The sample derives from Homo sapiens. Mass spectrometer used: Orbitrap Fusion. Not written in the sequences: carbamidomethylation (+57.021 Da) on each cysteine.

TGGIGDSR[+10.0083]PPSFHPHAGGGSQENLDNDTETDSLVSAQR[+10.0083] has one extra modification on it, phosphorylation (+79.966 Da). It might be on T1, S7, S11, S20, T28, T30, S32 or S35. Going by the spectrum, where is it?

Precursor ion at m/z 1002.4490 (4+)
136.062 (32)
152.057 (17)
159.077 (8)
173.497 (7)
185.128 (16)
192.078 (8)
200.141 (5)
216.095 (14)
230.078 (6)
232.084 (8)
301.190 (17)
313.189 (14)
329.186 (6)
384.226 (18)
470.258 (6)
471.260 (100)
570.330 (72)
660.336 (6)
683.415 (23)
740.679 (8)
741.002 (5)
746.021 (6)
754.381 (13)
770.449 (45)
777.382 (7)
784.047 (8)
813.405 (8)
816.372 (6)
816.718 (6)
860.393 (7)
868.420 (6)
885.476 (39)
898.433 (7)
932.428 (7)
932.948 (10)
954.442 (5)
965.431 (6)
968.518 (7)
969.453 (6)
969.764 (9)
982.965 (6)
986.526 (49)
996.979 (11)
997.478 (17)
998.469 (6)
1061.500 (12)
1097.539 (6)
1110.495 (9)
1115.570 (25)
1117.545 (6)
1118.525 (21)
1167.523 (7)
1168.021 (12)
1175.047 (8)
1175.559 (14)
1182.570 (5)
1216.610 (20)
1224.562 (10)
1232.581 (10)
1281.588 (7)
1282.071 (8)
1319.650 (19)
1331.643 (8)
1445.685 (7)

S20 is the site: TGGIGDSR[+10.0083]PPSFHPHAGGGS[+79.9663]QENLDNDTETDSLVSAQR[+10.0083]. The observation of b22 2+ at 1110.495, y11 at 1216.610 and y12 at 1331.643 is consistent with S20 and inconsistent with T28. The site that agrees with b15 2+ at 777.382, b19 2+ at 898.433 and b13 at 1319.650 is S20 and not S11. On the basis of y9 at 986.526, y10 at 1115.570 and y11 at 1216.610, the site that fits is S20, not T30.

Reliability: confident, 99%
Peaks accounted for: y1 at 185.128; y2 at 313.189; y3 at 384.226; y4 at 471.260; y5 at 570.330; y6 at 683.415; y7 at 770.449; y8 at 885.476; y9 at 986.526; y10 at 1115.570; y11 at 1216.610; y12 at 1331.643; y13 at 1445.685; b2 at 159.077; b4 at 329.186; b8 at 754.381; b13 at 1319.650; b13 2+ at 660.336; b15 2+ at 777.382; b19 2+ at 898.433; b22 2+ at 1110.495; b23 2+ at 1167.523; b24 3+ at 816.372; y9-H2O at 968.518; b20-H3PO4 2+ at 932.948; b21-H3PO4 2+ at 996.979; b22-H3PO4 2+ at 1061.500; b23-H3PO4 2+ at 1118.525; b25-H3PO4 2+ at 1232.581; a4 at 301.190; DN internal at 230.078; b24 3+ 13C at 816.718; b21-H3PO4 2+ 13C at 997.478; b23 2+ 13C at 1168.021